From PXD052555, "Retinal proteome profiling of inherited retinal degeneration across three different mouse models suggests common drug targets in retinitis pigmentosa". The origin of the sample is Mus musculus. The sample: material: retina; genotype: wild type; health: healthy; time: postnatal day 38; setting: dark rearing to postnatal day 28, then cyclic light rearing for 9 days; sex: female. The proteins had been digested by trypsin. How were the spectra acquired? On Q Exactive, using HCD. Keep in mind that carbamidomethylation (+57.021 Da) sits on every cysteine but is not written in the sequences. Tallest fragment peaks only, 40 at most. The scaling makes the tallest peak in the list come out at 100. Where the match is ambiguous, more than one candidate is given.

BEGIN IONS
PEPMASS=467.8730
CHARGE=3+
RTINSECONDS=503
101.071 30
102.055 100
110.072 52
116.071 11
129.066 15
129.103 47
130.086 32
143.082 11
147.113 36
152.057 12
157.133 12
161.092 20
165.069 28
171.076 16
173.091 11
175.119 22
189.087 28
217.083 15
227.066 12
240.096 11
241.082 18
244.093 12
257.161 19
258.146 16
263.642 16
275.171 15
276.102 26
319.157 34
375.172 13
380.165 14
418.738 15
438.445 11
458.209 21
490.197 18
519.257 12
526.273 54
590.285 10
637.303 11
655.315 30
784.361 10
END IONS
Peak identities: y(1) +K at 147.113, y(2) +Q at 275.171, y(5) +GGH at 526.273, y(5)++ at 263.642, y(6) +E at 655.315, y(7) +E at 784.361, b(2) +M(+15.99)Q at 276.102, b(3) +V at 375.172, b(4) +D at 490.197, y(1)-H2O at 129.103, y(1)-NH3 at 130.086, y(2)-H2O at 257.161, y(2)-NH3 at 258.146, y(6)-H2O at 637.303, y(6)-H2O++ at 319.157, internal-DQ at 244.093, internal-GGHQ at 380.165, immonium Q at 101.071, immonium E at 102.055, immonium H at 110.072
Shortlist:
#1 M(+15.99)QVDQEEGGHQK: 0.99
Mods: oxidation on M1 | Molecular formula: C55H88N18O23S | Monoisotopic mass: 1400.5990 Da | Cleavages seen: 8 of 11 | Precursor neutral mass: 1400.597 Da | Stretches of unproven order: M1-Q2, G8-H10